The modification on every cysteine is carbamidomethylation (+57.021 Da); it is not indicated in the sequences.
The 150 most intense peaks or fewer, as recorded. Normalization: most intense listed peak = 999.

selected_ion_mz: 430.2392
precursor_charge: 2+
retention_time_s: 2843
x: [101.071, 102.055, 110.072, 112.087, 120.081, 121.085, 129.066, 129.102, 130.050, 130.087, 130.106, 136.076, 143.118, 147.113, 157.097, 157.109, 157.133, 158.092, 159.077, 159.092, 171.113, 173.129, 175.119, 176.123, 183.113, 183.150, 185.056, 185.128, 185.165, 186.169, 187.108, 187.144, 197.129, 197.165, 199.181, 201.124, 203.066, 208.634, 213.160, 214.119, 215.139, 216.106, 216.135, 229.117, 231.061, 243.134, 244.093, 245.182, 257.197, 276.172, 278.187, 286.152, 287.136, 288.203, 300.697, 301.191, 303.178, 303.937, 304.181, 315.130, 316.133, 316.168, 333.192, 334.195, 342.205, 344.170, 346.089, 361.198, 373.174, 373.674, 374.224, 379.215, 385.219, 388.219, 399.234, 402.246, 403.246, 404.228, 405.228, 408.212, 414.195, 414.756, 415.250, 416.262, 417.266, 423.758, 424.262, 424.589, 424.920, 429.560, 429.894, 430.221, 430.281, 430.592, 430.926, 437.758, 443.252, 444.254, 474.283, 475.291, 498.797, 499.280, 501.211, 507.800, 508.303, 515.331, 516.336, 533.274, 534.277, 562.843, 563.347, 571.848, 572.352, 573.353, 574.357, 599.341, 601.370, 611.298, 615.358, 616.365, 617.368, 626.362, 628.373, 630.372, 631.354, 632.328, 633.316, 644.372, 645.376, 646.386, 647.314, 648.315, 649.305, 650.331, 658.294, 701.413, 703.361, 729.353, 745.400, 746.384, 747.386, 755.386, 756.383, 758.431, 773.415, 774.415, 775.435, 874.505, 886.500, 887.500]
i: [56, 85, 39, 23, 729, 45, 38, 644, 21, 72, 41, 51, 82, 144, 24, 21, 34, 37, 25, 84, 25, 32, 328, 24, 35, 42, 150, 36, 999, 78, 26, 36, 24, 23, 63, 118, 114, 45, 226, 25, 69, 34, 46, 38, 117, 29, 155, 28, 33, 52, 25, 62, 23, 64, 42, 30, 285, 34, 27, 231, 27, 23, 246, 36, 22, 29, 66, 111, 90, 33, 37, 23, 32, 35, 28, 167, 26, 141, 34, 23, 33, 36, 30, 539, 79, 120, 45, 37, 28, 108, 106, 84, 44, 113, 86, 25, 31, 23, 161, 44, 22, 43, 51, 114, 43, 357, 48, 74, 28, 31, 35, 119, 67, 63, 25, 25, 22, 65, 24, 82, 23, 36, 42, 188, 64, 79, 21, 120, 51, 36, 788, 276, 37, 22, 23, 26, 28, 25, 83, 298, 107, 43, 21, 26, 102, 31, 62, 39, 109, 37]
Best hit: LVNEAWK
Confidence: 0.99
Also possible: nothing close
Chemical formula: C40H62N10O11 | Calculated monoisotopic mass: 858.4600 Da | Bond coverage: 6 of 6 | From protein: Transcription factor A, mitochondrial (Tfam, P40630) | Protein positions: 183-189 | Neutral mass: 858.464 Da
Fragment assignments: 102.055 [imm(E)]; 129.102 [y1-18]; 130.087 [y1-17]; 130.106 [y1-18 M+1]; 147.113 [y1]; 159.092 [imm(W)]; 185.165 [a2]; 186.169 [a2 M+1]; 213.160 [b2]; 315.130 [int NEA]; 316.133 [int NEA M+1]; 316.168 [y2-17]; 333.192 [y2]; 334.195 [y2 M+1]; 404.228 [y3]; 405.228 [y3 M+1]; 414.195 [int VNEA]; 501.211 [int NEAW]; 533.274 [y4]; 534.277 [y4 M+1]; 647.314 [y5]; 648.315 [y5 M+1]; 729.353 [y6-17]; 746.384 [y6]; 747.386 [y6 M+1]

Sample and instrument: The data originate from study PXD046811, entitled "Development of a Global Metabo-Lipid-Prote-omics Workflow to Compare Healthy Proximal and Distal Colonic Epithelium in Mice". Sample from Mus musculus. Recorded for this sample: genotype: wild type; health: healthy. Enzyme used for proteolysis: trypsin. The instrument in this experiment was Q Exactive HF-X; ions were fragmented by HCD.